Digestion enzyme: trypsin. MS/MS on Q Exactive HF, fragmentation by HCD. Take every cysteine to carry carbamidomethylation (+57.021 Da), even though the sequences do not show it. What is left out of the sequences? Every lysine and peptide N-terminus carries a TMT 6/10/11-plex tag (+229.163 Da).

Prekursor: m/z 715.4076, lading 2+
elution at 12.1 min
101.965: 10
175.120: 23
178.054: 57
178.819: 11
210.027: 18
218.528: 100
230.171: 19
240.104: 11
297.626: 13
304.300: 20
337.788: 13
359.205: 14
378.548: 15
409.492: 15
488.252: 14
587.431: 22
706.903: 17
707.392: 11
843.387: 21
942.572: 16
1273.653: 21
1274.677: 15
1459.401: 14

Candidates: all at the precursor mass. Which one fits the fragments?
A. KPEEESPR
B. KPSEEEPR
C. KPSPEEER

Pick A, KPEEESPR. b and y ions matched in the spectrum: 6 for A, 3 for B and 3 for C.

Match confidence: good, 95%
Peak annotations: 175.120 y1; 230.171 intact tag; 359.205 y3; 488.252 y4; 587.431 b1; 843.387 y7; 942.572 b4